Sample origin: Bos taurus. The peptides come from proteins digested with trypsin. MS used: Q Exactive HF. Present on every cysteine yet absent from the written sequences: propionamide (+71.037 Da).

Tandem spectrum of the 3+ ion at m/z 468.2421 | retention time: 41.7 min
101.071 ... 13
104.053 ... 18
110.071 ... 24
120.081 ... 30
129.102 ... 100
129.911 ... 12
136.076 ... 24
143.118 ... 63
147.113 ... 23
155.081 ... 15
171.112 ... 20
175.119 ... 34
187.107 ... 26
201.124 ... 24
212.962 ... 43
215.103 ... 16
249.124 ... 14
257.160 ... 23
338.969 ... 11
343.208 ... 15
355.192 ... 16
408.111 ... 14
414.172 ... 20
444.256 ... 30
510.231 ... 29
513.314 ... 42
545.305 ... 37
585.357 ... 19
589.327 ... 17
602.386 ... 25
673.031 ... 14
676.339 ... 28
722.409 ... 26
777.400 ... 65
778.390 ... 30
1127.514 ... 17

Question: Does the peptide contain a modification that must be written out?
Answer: No, none to report.

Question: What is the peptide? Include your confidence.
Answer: QGGGNLVTMTTAPR
Confidence in the match: 0.99

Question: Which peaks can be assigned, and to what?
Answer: y5 545.305 | y1 175.119 | y4 444.256 | b6-NH3 510.231 | y6 676.339 | b5 414.172 | Imm-M 104.053 | y3 343.208 | a1 101.071

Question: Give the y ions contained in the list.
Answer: y1, y3, y4, y5 and y6.